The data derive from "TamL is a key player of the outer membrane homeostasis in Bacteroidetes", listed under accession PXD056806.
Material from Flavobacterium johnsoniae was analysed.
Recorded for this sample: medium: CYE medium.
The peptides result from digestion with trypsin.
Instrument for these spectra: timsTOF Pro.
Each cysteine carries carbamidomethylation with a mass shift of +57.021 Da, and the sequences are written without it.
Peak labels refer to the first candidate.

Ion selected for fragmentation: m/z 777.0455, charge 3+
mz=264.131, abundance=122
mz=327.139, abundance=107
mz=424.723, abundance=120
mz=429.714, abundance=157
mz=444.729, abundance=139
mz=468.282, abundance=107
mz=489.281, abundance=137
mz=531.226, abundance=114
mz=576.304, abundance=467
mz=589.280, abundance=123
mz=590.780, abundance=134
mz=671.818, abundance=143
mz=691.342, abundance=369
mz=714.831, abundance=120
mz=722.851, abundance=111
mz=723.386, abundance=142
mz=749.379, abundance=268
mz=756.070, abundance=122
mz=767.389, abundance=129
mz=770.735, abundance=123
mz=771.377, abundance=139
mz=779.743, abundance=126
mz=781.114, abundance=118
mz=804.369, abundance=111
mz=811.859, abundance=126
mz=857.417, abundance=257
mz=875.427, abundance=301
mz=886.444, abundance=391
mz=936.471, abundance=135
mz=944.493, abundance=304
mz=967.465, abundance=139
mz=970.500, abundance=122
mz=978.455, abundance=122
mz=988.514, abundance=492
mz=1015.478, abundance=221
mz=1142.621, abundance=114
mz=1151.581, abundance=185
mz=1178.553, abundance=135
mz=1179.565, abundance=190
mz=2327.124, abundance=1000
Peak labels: 576.304: y5 | 723.386: y6 +F | 886.444: y7 +Y | 1015.478: y8 +Q(+0.98) | 1178.553: y9 +Y | 771.377: y12²⁺ +SIY | 691.342: b5 | 875.427: b7 +PS | 988.514: b8 +I | 1151.581: b9 +Y | 857.417: b7-H2O | 970.500: b8-H2O | 1179.565: y9 iso1
Peptide call: RIEYEPSIYYQ(+0.98)YFASDKR (confidence 98%)
Formula: C108H153N25O33
Theoretical neutral mass: 2328.1063 Da
Bonds covered: 9 of 17
Taxon: Flavobacterium johnsoniae